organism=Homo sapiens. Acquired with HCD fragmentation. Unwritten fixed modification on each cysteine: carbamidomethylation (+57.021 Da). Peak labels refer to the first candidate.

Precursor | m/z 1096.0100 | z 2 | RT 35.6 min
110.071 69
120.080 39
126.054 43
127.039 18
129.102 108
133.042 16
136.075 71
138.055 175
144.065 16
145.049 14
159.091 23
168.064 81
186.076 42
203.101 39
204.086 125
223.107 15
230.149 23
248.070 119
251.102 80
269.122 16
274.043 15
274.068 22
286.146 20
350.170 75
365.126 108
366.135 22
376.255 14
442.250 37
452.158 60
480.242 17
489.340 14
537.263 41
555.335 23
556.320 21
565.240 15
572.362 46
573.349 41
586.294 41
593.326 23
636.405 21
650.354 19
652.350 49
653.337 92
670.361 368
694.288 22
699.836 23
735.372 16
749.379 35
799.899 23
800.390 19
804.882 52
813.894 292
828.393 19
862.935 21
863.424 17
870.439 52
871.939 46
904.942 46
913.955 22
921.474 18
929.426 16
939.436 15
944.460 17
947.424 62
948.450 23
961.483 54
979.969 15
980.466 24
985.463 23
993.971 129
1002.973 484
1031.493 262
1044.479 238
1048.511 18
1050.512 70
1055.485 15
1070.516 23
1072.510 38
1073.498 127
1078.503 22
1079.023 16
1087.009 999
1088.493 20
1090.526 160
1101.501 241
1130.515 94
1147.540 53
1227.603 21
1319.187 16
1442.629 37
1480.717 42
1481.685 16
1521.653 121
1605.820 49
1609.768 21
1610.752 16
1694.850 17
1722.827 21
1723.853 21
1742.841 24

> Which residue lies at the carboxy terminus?
That is tryptophan (W).

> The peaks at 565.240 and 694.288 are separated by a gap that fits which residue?
With a residue mass of 129.043, glutamate (E) matches the gap of 129.048.

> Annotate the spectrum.
y2+ +CW (365.126), y3+ +S (452.158), y4+ +I (565.240), y5+ +E (694.288), y8+ +PGV (947.424), y9+ +P (1044.479), y10+ +G (1101.501), y13+ +YQE (1521.653), y17++ (1031.493), b2+ +ER (286.146), b3+ +R (442.250), b4+ +L (555.335), b5+ +D (670.361), b7+ +YQ (961.483), b8+ +E (1090.526), b9+ +G (1147.540), b12++ +PPG (699.836), b13++ +V (749.379), b14++ +E (813.894), b15++ +I (870.439), b16++ +S (913.955), b17++ +C (993.971), y8-H2O+ (929.426), b2-NH3+ (269.122), b5-H2O+ (652.350), b5-NH3+ (653.337), b7-NH3+ (944.460), b8-H2O+ (1072.510), b8-NH3+ (1073.498), b9-NH3+ (1130.515), b13-NH3+ (1480.717), b14-NH3+ (1609.768), b14-H2O++ (804.882), b15-NH3+ (1722.827), b16-H2O++ (904.942), b17-NH3++ (985.463), precursor-H2O++ (1087.009), int. SC (248.070), int. PPGVE (480.242), int. PPGVEI (593.326), immonium C(cam) (133.042), immonium Y (136.075), immonium W (159.091)

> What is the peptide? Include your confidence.
ERRLDYQEGPPGVEISCW
Confidence in the match: 90%

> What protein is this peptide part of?
Inter-alpha-trypsin inhibitor heavy chain H4 (ITIH4, Q14624), residues 909 to 926.

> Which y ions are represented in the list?
y2, y3, y4, y5, y8, y9, y10, y13 and y17.

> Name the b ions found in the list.
b2, b3, b4, b5, b7, b8, b9, b12, b13, b14, b15, b16 and b17.